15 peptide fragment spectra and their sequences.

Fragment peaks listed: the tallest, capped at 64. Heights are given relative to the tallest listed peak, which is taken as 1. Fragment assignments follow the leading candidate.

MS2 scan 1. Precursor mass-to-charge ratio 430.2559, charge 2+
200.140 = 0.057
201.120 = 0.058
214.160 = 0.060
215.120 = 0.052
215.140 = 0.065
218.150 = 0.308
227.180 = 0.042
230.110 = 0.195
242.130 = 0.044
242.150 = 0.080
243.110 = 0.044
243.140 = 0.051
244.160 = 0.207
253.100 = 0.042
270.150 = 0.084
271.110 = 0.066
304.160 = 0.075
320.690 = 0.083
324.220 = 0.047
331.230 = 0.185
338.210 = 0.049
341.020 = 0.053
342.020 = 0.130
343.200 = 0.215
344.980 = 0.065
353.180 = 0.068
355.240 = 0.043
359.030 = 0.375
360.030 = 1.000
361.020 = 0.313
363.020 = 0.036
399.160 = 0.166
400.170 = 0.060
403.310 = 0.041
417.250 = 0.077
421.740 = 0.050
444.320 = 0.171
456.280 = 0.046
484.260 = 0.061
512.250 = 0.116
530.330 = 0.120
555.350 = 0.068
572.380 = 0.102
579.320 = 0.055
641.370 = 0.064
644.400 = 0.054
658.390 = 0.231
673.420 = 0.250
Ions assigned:
218.15 y2
673.42 y6
343.20 int TQL
331.23 y3
444.32 y4
399.16 b3-NH3
512.25 b4-NH3
572.38 y5
555.35 y5-NH3
201.12 y2-NH3
200.14 y2-H2O
421.74 p-NH3²⁺
456.28 int TQLL
Match: WTQLLAK, high, 99%
Precursor error: +1.1 ppm; Bonds covered: 5 of 6; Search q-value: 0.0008

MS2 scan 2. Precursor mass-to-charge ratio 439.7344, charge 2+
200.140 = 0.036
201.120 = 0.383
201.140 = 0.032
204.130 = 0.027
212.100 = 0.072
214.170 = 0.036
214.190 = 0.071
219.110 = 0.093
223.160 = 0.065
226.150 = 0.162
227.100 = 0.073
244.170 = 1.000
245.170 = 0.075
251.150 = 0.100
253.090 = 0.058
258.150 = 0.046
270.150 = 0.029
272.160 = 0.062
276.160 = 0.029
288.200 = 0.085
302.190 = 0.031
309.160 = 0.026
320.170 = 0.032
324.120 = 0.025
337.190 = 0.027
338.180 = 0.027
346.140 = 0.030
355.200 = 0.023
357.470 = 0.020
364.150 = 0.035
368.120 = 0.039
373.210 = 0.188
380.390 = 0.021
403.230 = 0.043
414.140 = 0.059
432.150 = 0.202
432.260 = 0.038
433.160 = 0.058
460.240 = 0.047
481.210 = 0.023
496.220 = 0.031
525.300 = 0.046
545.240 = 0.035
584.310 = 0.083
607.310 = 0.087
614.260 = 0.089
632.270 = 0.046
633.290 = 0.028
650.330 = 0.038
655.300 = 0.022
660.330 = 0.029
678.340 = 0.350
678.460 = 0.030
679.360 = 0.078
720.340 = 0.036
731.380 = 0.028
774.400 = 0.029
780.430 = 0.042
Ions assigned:
244.17 y2
201.12 b2
678.34 y6
607.31 y5
272.16 b3
460.24 y4
364.15 int FTD
346.14 int FTD-H2O
774.40 y7-NH3
660.33 y6-H2O
Match: SLAFTDPK, fairly high, 95%
Precursor error: -0.3 ppm; Bonds covered: 4 of 7; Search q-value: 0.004

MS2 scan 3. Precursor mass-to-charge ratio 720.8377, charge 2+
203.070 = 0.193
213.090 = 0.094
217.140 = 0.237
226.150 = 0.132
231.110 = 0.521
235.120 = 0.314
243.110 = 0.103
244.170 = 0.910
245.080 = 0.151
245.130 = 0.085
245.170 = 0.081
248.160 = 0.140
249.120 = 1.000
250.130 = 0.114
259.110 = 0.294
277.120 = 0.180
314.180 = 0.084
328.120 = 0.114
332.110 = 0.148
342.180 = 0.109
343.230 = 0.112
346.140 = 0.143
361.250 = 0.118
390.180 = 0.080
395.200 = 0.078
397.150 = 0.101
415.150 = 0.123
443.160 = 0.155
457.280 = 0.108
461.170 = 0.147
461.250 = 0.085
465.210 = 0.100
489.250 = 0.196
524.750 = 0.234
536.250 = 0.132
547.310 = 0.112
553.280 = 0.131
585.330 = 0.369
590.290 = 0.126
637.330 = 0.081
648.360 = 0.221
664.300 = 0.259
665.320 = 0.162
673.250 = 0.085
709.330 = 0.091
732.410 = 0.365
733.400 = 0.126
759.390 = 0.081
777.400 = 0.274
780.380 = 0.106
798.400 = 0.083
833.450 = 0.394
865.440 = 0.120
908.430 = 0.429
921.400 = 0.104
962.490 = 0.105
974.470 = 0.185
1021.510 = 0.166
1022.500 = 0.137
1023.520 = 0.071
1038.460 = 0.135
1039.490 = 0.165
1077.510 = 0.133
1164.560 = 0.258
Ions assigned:
249.12 a2
244.17 y2
833.45 y8
585.33 y6
732.41 y7
259.11 b2-H2O
1164.56 y11
277.12 b2
332.11 int SDE
461.17 b4-H2O
346.14 b3-H2O
1077.51 y10
343.23 y3
342.18 int GANV
457.28 y4
962.49 y9
243.11 int GAN
390.18 int FGAN
Match: EFSDETFGANVPK, high, 99%
Precursor error: +2.8 ppm; Bonds covered: 9 of 12; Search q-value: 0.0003

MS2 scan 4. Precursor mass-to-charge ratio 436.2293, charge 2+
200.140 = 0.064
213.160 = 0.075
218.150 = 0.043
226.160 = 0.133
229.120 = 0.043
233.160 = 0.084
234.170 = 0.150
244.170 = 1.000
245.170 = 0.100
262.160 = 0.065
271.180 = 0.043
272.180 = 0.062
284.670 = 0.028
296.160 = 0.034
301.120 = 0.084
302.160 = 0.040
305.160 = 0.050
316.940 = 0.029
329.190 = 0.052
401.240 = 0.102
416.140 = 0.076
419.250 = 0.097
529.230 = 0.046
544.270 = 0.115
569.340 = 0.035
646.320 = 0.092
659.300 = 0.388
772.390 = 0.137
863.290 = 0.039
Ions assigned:
244.17 y2
659.30 y6
772.39 y7
544.27 y5
416.14 int DAND
213.16 b2
229.12 int LD
Match: VLDANDPK, high, 98%
Precursor error: -0.7 ppm; Bonds covered: 4 of 7; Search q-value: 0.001

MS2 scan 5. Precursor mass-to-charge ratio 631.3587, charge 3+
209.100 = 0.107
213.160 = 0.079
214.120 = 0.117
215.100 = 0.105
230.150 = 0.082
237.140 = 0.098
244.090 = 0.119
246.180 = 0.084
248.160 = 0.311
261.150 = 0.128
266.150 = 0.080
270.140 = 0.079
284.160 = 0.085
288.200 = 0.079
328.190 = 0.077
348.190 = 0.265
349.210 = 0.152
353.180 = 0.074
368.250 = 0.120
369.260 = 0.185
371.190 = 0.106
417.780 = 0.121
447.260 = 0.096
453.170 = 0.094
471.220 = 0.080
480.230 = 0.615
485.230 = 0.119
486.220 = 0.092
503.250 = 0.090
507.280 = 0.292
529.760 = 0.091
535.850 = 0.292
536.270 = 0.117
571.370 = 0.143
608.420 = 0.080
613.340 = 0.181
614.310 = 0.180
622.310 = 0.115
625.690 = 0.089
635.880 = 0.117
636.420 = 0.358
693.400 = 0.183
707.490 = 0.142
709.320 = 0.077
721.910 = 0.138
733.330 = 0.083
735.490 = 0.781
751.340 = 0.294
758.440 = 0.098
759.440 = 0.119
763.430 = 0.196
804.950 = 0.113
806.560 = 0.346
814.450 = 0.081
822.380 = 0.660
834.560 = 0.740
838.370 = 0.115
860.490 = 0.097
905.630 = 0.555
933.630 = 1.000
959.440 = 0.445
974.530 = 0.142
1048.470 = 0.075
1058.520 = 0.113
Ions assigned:
933.63 b9
735.49 b7
834.56 b8
822.38 y8
480.23 y9²⁺
905.63 a9
959.44 y9
636.42 b6
806.56 a8
248.16 y2
751.34 y7
535.85 b10²⁺
507.28 y5
763.43 b15-H2O²⁺
369.26 b3
693.40 b13²⁺
349.21 y3
571.37 b11²⁺
707.49 a7
721.91 b14²⁺
417.78 b8²⁺
368.25 b7²⁺
635.88 b12²⁺
622.31 y6
1058.52 y10
529.76 y10²⁺
625.69 p-NH3³⁺
733.33 y7-H2O
230.15 y2-H2O
814.45 b16-NH3²⁺
471.22 y9-H2O²⁺
213.16 b2
Match: VLRPGLVVVHAEDGTTTK, high, 99%
Precursor error: +0.8 ppm; Bonds covered: 13 of 17; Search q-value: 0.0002

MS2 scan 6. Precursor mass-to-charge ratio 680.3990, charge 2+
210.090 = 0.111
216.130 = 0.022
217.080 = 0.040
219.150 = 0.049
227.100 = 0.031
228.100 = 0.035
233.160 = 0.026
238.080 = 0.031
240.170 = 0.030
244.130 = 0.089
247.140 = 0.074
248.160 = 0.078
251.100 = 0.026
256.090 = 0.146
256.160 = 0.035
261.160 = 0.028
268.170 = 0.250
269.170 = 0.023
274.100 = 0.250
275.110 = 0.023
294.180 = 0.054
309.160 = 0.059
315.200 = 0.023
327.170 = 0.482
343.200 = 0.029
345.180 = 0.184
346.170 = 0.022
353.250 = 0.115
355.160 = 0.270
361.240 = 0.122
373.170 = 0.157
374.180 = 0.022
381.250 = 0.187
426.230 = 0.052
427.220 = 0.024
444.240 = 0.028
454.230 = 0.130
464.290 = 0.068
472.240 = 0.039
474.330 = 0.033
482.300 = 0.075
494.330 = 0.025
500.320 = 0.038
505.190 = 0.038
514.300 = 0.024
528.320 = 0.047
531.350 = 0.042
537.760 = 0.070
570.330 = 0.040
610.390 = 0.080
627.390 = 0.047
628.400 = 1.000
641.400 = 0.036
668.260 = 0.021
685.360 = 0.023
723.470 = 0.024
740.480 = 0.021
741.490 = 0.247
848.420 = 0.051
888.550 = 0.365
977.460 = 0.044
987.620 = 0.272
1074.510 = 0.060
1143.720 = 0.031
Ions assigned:
628.40 y6
888.55 y8
987.62 y9
355.16 b4-H2O
274.10 b3
741.49 y7
381.25 int LPGL
373.17 b4
256.09 b3-H2O
454.23 b5-H2O
361.24 y3
244.13 int SGV
610.39 y6-H2O
248.16 y2
531.35 y5
217.08 b2
472.24 b5
474.33 y4
1143.72 y11
444.24 a5
261.16 int FL
723.47 y7-H2O
Match: ESGVVFLPGLLTK, high, 99%
Precursor error: +1.8 ppm; Bonds covered: 10 of 12; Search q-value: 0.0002

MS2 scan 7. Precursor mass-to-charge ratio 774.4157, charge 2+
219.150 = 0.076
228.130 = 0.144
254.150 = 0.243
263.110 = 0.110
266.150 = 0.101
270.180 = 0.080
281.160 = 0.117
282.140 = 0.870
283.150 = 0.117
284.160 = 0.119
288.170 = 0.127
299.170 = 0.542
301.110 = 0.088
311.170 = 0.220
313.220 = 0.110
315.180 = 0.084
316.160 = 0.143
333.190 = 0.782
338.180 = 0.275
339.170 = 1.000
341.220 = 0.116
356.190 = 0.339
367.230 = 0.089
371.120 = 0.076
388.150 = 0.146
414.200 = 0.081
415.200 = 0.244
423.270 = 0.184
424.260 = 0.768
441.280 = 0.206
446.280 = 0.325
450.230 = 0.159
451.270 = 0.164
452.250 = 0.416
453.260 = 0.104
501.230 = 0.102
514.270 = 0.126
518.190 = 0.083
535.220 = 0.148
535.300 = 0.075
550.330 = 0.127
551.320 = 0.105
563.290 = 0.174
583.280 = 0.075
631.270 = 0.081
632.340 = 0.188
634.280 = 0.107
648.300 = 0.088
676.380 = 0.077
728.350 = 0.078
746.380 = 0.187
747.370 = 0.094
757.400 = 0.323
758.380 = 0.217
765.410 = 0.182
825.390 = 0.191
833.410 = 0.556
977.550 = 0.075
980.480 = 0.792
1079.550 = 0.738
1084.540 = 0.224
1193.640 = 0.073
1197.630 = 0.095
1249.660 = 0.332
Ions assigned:
339.17 b4-NH3
282.14 b3-NH3
980.48 y8
333.19 y2
1079.55 y9
833.41 y7
299.17 b3
452.25 b5-NH3
356.19 b4
1249.66 y11
446.28 y3
338.18 b4-H2O
1084.54 b11-H2O
632.34 y5
746.38 y6
765.41 p-H2O²⁺
451.27 b5-H2O
316.16 y2-NH3
550.33 b6-H2O
281.16 b3-H2O
341.22 int GLGI
551.32 b6-NH3
1197.63 b12-H2O
315.18 y2-H2O
414.20 int NGEI
270.18 int GIV
Match: QGLGIVFSNGEIWK, high, 99%
Precursor error: +1.6 ppm; Bonds covered: 9 of 13; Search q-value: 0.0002

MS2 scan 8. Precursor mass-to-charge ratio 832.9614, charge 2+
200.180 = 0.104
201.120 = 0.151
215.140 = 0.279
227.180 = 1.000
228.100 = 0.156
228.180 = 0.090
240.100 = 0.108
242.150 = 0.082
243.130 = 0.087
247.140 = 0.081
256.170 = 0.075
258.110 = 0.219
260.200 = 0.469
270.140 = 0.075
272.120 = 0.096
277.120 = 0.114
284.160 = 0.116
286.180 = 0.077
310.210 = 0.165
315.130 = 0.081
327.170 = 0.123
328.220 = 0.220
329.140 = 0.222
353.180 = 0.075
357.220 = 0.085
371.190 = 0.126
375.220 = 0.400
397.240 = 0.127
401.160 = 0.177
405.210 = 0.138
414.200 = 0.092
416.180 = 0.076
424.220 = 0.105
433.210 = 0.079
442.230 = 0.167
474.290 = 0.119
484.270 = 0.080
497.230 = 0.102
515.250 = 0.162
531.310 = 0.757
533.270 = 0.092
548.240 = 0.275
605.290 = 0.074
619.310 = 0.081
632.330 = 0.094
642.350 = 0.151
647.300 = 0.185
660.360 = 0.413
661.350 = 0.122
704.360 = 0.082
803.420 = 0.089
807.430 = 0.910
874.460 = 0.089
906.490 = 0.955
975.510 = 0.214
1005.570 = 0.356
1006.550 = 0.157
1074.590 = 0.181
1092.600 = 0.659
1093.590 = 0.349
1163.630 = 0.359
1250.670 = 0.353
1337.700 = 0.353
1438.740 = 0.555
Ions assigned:
906.49 y8
807.43 y7
531.31 y5
1092.60 y10
1438.74 y14
260.20 y2
660.36 b7
375.22 y3
1163.63 y11
1005.57 b10
1337.70 y13
1250.67 y12
215.14 int LT
328.22 b3
1074.59 y10-H2O
310.21 b3-H2O
642.35 b7-H2O
397.24 b4-H2O
474.29 y4
277.12 int FE
357.22 y3-H2O
484.27 b5-H2O
433.21 int VFEG
Match: ILTSSASVVFEGVDIK, high, 99%
Precursor error: +3.0 ppm; Bonds covered: 13 of 15; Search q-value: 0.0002

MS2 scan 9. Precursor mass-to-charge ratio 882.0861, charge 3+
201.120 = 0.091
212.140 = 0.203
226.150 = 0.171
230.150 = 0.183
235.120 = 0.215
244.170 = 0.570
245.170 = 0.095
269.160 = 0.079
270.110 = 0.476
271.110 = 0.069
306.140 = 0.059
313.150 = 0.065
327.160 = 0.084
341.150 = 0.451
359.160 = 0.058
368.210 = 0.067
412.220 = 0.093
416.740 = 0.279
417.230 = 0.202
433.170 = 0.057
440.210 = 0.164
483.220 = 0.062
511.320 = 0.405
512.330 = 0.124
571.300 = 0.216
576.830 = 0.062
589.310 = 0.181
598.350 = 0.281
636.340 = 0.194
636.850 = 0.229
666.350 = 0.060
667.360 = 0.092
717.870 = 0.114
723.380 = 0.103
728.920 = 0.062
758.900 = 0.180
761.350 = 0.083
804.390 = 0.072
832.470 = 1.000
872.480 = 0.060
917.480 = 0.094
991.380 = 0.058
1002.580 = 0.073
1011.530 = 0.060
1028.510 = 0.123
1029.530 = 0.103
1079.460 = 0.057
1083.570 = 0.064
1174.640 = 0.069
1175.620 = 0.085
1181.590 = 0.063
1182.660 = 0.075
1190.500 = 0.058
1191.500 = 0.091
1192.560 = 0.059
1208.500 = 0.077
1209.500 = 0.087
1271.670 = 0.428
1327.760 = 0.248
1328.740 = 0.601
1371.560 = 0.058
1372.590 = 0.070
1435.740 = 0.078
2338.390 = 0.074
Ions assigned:
832.47 y8
244.17 y2
270.11 int PGD
1271.67 y13
511.32 y5
598.35 y6
416.74 y8²⁺
636.34 y13²⁺
230.15 a3
589.31 int PHSPGL
440.21 int PGDAV
717.87 y14²⁺
1191.50 b14-H2O isotope
1209.50 b14 isotope
327.16 b4-H2O
1208.50 b14
1002.58 y10
1174.64 y12
368.21 y7²⁺
991.38 b12-NH3
1371.56 b15
1190.50 b14-H2O
433.17 int YPGD
1079.46 b13
Match: LGSSSSNSSGGSAEYPGDAVPHSPGLPK via the M+2 peak, fairly high, 90%
Bonds covered: 10 of 27

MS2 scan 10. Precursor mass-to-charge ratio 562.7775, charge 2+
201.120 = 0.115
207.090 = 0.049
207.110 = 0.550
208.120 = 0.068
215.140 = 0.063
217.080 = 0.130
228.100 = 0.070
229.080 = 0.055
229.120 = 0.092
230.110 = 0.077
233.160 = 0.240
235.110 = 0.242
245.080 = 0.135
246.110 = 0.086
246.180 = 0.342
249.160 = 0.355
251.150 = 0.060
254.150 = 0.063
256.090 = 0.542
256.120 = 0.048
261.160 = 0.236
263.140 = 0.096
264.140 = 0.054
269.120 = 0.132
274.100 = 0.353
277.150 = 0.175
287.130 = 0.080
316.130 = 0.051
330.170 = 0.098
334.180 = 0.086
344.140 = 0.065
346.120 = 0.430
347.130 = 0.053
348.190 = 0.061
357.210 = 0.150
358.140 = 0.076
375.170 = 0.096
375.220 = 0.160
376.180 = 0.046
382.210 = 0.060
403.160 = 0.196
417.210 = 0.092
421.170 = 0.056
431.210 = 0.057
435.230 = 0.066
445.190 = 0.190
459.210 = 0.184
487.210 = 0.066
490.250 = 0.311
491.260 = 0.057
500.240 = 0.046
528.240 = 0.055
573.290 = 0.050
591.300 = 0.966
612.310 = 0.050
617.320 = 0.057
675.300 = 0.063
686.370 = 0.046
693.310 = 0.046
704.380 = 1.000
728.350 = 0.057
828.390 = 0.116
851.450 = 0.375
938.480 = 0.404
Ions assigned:
704.38 y6
591.30 y5
256.09 b3-H2O
938.48 y8
851.45 y7
274.10 b3
246.18 y2
490.25 y4
261.16 int FI
403.16 b4-H2O
445.19 int TDEV
459.21 int ITDE
375.22 y3
357.21 y3-H2O
217.08 int TD
246.11 a3
215.14 int IT
348.19 int SFI
421.17 b4
573.29 y5-H2O
686.37 y6-H2O
Match: DASFITDEVK, high, 99%
Precursor error: +0.6 ppm; Bonds covered: 7 of 9; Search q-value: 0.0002

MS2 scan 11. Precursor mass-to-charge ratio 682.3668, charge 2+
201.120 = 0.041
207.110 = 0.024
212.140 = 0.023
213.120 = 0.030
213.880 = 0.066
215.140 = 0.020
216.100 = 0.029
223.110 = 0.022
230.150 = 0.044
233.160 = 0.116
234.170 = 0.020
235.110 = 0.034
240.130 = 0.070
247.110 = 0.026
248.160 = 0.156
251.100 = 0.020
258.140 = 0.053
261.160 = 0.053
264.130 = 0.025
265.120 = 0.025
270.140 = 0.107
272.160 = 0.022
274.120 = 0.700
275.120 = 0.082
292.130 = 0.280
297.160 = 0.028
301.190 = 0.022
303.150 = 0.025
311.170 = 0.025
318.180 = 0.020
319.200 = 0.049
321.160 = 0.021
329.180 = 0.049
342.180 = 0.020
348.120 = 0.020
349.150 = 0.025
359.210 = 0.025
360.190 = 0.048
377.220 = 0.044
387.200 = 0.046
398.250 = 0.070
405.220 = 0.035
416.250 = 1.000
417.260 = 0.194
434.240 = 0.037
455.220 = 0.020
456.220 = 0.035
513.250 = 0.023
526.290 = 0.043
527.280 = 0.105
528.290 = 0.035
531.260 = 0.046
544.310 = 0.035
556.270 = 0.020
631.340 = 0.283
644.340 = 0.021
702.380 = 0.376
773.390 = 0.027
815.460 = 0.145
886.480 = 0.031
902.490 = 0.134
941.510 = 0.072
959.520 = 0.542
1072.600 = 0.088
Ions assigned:
416.25 y4
274.12 b3-H2O
959.52 y10
702.38 y7
631.34 y6
292.13 b3
248.16 y2
815.46 y8
902.49 y9
527.28 y5-NH3
1072.60 y11
941.51 y10-H2O
261.16 int FL
329.18 int GSLA
319.20 y3
531.26 b6-H2O
387.20 b4-H2O
377.22 a4
230.15 y2-H2O
526.29 y5-H2O
405.22 b4
528.29 y11-NH3²⁺
544.31 y5
235.11 int SF
216.10 int SQ
264.13 a3
272.16 int SLA
301.19 y3-H2O
644.34 b7-H2O
318.18 int FLG
Match: GSFLGSLASQPATK, high, 99%
Precursor error: +3.5 ppm; Bonds covered: 10 of 13; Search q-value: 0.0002

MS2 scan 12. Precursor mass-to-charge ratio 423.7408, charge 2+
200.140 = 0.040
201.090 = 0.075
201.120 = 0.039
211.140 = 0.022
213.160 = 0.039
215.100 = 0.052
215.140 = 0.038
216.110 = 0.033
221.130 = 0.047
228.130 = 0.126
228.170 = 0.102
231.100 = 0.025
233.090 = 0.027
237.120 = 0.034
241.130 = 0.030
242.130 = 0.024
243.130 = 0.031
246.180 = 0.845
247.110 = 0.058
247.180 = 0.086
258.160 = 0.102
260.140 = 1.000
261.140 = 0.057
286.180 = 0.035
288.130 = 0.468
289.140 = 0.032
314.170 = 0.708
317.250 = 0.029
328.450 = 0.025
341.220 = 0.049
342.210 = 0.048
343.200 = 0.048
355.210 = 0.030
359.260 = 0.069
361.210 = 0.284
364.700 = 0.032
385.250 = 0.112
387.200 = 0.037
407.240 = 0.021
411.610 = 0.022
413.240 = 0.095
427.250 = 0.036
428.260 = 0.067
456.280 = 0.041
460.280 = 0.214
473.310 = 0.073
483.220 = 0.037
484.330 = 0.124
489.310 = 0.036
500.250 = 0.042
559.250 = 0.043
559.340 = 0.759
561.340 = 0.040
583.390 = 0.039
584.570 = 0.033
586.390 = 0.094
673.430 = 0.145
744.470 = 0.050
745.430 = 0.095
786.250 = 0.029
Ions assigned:
260.14 a2
246.18 y2
559.34 y5
314.17 int VVD
288.13 b2
361.21 y3
460.28 y4
228.17 y2-H2O
413.24 int VVDV
745.43 y6
215.10 int VD
343.20 y3-H2O
500.25 int WVVD
387.20 b3
364.70 y6-NH3²⁺
Match: TWVVDVK, fairly high, 95%
Precursor error: +2.8 ppm; Bonds covered: 5 of 6; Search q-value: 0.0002

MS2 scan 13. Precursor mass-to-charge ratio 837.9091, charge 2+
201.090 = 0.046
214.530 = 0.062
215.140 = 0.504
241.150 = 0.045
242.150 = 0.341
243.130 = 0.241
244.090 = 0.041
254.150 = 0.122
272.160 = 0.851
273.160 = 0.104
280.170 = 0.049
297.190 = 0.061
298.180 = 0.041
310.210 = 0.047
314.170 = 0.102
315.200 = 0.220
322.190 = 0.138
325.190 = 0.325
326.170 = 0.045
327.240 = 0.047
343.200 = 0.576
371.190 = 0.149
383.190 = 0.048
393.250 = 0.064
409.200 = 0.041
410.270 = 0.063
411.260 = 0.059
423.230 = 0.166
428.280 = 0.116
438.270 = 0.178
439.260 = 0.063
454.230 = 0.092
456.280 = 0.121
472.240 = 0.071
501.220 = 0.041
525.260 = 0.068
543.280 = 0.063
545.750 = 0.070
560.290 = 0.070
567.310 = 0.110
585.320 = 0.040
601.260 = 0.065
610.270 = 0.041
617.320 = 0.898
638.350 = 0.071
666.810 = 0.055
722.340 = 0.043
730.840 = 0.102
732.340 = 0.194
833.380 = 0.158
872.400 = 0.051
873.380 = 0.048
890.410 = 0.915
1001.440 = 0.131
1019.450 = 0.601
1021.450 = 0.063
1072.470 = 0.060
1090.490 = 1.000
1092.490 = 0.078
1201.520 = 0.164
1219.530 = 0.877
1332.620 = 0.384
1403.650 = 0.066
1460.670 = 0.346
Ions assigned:
1090.49 y10
890.41 y8
617.32 y5
1219.53 y11
272.16 b3
1019.45 y9
343.20 b4
215.14 b2
1332.62 y12
1460.67 y14
242.15 int LGA
325.19 b4-H2O
315.20 a4
732.34 y6
438.27 b5-H2O
423.23 y3
1201.52 y11-H2O
833.38 y7
371.19 int GALE
322.19 y2
1001.44 y9-H2O
254.15 b3-H2O
456.28 b5
567.31 b6-H2O
314.17 int ALE
730.84 y14²⁺
638.35 b7-H2O
545.75 y10²⁺
560.29 y4
1403.65 y13
601.26 y11-H2O²⁺
1072.47 y10-H2O
666.81 y12²⁺
872.40 y8-H2O
873.38 y8-NH3
501.22 y9-H2O²⁺
610.27 y11²⁺
585.32 b6
Match: TLGALEAEGTDGHTFR, high, 99%
Precursor error: +1.6 ppm; Bonds covered: 13 of 15; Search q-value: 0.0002

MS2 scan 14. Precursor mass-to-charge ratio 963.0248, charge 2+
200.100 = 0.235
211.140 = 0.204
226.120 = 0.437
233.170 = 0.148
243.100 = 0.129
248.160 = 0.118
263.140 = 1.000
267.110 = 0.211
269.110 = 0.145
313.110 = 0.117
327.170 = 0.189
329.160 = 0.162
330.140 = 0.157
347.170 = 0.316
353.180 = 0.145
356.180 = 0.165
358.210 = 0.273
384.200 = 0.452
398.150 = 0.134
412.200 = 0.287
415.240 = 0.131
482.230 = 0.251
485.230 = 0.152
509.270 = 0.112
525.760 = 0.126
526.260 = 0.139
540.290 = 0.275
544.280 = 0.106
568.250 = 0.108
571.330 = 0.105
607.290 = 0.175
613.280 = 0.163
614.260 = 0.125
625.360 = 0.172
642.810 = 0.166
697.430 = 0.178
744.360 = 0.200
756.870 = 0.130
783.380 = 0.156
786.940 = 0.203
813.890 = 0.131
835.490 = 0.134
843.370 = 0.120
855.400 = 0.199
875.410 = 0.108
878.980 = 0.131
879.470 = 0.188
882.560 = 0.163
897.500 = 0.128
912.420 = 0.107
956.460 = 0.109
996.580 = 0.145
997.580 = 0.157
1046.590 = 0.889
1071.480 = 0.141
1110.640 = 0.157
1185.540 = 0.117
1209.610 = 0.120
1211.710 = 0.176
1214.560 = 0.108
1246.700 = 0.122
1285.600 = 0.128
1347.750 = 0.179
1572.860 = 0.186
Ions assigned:
1046.59 y9
786.94 y14²⁺
879.47 b9
1572.86 y14
1347.75 y12
625.36 y5
353.18 b4
835.49 y7
878.98 y16²⁺
1246.70 y11
248.16 y2
571.33 y10-H2O²⁺
Match: PAPSPQTSIPNPITYLTK, fairly high, 90%
Precursor error: +2.3 ppm; Bonds covered: 8 of 17; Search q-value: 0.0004

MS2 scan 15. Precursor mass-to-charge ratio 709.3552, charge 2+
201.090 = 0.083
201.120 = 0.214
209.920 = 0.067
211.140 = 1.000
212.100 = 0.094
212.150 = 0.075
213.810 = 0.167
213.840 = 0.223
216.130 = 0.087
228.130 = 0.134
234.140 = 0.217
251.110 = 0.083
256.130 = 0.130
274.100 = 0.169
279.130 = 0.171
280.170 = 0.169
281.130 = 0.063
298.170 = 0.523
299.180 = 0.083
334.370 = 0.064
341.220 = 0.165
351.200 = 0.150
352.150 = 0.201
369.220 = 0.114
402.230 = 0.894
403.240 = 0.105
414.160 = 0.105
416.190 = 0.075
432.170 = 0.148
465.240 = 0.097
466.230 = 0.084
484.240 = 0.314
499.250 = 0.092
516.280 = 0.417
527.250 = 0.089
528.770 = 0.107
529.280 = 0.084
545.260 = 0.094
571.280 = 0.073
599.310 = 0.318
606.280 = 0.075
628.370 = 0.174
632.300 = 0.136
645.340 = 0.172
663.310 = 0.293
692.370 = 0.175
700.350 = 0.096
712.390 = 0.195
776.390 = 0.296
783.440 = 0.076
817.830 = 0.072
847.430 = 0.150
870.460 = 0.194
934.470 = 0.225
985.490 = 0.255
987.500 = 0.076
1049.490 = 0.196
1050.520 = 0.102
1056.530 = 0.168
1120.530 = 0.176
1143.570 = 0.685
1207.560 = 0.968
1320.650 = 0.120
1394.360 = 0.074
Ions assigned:
211.14 b2
1207.56 y12
402.23 y4
1143.57 y12-CH4SO
516.28 y5
599.31 y6-CH4SO
484.24 b5
776.39 y7
663.31 y6
985.49 y10-CH4SO
934.47 y9
1049.49 y10
1120.53 y11
280.17 b3-H2O
1056.53 y11-CH4SO
341.22 a4
351.20 b4-H2O
847.43 y8
256.13 int PAS
1320.65 y13
369.22 b4
700.35 p-H2O²⁺
499.25 y5-NH3
216.13 y2-H2O
466.23 b5-H2O
783.44 y8-CH4SO
571.28 b6
Match: PISADSAIM(ox)NPASK, high, 99%
Precursor error: +2.8 ppm; Bonds covered: 10 of 13; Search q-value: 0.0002

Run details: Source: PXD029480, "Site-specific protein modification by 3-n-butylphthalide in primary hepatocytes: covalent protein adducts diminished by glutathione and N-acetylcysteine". Origin (species): Rattus norvegicus. The study compares the hepatotoxicity of 3-n-butylphthalide and its major metabolites in primary human and rat hepatocytes, and maps covalent protein adducts formed by the reactive metabolite 3-OH-NBP. It also tests whether glutathione or N-acetylcysteine reduces these adducts. The single deposited run appears to be a control sample from rat hepatocytes. Enzyme: trypsin. The data come from Q Exactive HF-X.